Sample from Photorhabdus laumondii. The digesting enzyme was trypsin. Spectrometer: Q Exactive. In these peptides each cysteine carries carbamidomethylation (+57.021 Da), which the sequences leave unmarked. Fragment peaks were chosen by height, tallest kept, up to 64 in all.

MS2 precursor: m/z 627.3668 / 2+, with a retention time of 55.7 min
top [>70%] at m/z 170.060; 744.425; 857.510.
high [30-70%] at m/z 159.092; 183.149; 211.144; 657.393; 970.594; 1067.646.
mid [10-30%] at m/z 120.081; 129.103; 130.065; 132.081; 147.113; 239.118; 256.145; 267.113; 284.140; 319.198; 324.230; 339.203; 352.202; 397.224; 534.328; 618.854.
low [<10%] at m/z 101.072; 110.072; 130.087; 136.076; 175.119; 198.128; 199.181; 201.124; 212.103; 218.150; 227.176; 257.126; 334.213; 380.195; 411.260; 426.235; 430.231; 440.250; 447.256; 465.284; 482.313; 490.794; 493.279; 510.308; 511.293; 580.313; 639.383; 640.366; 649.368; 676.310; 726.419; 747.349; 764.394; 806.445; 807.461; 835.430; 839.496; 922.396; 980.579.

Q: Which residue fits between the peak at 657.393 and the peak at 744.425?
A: The observed gap, 87.032, agrees with the residue mass of serine (S), 87.032.

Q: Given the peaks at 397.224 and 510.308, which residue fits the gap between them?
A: gap=113.084; residue=leucine or isoleucine (L/I); residue mass=113.084

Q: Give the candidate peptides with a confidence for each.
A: WPILSPLQTAK (confidence 0.99)

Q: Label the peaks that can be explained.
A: y8 (857.510); y7 (744.425); imm(W) (159.092); y6 (657.393); y10 (1067.646); internal-PI-CO (183.149); y9 (970.594); internal-PI (211.144); y10^2+ (534.328); b3 (397.224); b2 (284.140); a2 (256.145); prec-NH3^2+ (618.854); internal-PIL (324.230); y3 (319.198); y1-H2O (129.103); y1 (147.113); internal-PLQ (339.203); y4 (447.256); internal-PILS (411.260); y2 (218.150); b4 (510.308); y1-NH3 (130.087); internal-IL-CO (199.181); internal-SPLQ (426.235); y2-NH3 (201.124); y7-H2O (726.419); a4 (482.313); y6-NH3 (640.366); y8-H2O (839.496); internal-PLQTA (511.293); y4-NH3 (430.231); imm(Q) (101.072); internal-IL (227.176); y6-H2O (639.383); internal-PLQT (440.250)

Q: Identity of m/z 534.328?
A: Ion y10^2+ is the peak at m/z 534.328: the last 10 residues (PILSPLQTAK), charge 2+.

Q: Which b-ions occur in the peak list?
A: b2, b3 and b4.

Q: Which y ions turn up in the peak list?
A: y1, y2, y3, y4, y6, y7, y8, y9 and y10.